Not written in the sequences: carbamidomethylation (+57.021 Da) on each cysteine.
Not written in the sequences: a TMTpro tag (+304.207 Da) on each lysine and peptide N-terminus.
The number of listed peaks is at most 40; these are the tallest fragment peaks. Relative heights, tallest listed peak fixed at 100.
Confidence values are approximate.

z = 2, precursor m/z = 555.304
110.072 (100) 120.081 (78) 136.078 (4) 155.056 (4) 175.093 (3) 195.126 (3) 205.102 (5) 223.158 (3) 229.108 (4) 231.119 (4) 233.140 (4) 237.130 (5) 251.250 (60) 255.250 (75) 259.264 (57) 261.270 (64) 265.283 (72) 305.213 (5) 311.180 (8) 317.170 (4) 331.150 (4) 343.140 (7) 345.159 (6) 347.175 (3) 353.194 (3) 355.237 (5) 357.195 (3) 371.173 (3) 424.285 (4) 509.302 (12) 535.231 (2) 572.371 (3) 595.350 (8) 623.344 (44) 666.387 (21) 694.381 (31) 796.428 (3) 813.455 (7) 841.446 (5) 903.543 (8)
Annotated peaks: 509.302 -> b2 +FG, 623.344 -> b3 +N, 694.381 -> b4 +A, 841.446 -> b5 +F, 424.285 -> a1, 595.350 -> a3, 666.387 -> a4, 813.455 -> a5, 110.072 -> immonium H, 120.081 -> immonium F, 305.213 -> intact tag
Shortlist: {"FGNAFHL": "85%"}
PTMs: only the fixed ones
Elemental formula: C47[13C]7H77N11[15N]2O12
Matched intensity: 42%
Neutral mass: 1108.593 Da
Stretches of unproven order: F1-G2, H6-L7

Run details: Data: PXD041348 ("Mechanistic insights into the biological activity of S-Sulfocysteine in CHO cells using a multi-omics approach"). The biological material was derived from Cricetulus griseus. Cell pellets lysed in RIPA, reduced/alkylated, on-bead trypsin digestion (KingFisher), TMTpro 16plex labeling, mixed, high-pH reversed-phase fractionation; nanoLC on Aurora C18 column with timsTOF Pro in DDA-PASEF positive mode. Recorded for this sample: run type: fraction series; strain: CHO-K1 GS; material: cells; extract: tryptic peptides, high pH reversed-phase fraction; fraction: fraction 4. Enzymatic digestion was performed using trypsin. Spectra were acquired on timsTOF Pro.